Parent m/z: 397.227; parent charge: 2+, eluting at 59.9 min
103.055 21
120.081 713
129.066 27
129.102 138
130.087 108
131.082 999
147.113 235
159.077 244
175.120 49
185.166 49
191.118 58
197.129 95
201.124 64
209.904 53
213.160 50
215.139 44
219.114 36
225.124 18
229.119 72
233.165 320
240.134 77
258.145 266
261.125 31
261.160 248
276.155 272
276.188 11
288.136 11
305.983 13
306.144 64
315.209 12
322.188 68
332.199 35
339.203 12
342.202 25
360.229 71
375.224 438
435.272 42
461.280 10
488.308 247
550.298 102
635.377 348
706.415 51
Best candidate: SAFIVEK (prob. 0.99)
Formula: C37H60N8O11; Explained intensity: 88%; Backbone bonds with an ion: 6 of 6; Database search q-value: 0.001; Protein match: Butyryl-CoA dehydrogenase (bcd2, Q18AQ1); Location: 181-187; Precursor neutral mass: 792.439 Da; Specificity: one end was not made by the enzyme
Matched peaks: a2 131.082; F immonium 120.081; y3 375.224; y5 635.377; internal FI-CO 233.165; y2 276.155; y2-H2O 258.145; internal FI 261.160; y4 488.308; b2 159.077; y1 147.113; y1-H2O 129.102; y1-NH3 130.087; internal VE 229.119; internal FIV 360.229; b3 306.144; internal VE-CO 201.124; internal AF-CO 191.118; y6 706.415; internal IV 213.160; internal IV-CO 185.166; internal AF 219.114; internal AFI 332.199; internal IVE 342.202; b3-H2O 288.136

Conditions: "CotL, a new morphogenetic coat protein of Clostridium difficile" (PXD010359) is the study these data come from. Organism: Clostridioides difficile 630. Recorded for this sample: strain: 630; material: spores; extract: total spore proteins, urea 8 M. Proteins were digested with trypsin. How were the spectra acquired? On Q Exactive HF, using HCD.